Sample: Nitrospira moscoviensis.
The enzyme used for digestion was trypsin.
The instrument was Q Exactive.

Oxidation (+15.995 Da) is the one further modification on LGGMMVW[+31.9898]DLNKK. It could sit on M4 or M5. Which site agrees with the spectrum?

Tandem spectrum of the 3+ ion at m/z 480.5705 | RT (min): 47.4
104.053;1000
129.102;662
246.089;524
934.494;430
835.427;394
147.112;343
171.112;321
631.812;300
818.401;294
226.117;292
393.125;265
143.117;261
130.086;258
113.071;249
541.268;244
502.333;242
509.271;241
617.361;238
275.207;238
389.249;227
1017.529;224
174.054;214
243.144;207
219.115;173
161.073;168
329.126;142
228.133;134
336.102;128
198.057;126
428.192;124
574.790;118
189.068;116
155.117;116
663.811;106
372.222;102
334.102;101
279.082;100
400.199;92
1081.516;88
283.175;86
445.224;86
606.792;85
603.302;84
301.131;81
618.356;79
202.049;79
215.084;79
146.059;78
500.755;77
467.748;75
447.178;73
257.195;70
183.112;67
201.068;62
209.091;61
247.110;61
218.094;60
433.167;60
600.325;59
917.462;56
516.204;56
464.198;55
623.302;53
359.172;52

Compatible with b4 at 359.172 and y8²⁺ at 541.268: M5. Not compatible: M4. Answer: M5 (LGGMM[+15.9949]VW[+31.9898]DLNKK).

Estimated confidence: 0.90
Ion assignments:
147.112  y1
275.207  y2
389.249  y3
502.333  y4
617.361  y5
835.427  y6
934.494  y7
467.748  y7²⁺
541.268  y8²⁺
606.792  y9²⁺
663.811  y11²⁺
171.112  b2
228.133  b3
359.172  b4
129.102  y1-H2O
130.086  y1-NH3
257.195  y2-H2O
372.222  y3-NH3
818.401  y6-NH3
917.462  y7-NH3
1017.529  y8-CH4SO
509.271  y8-CH4SO²⁺
574.790  y9-CH4SO²⁺
631.812  y11-CH4SO²⁺
143.117  a2
161.073  internal-GM-CO
189.068  internal-GM
219.115  internal-M[+15.9949]V-CO
243.144  internal-NK
246.089  internal-GGM
247.110  internal-M[+15.9949]V
279.082  internal-MM[+15.9949]
334.102  internal-W[+31.9898]D
336.102  internal-GMM[+15.9949]
393.125  internal-GGMM[+15.9949]
433.167  internal-VW[+31.9898]D
104.053  imm(M)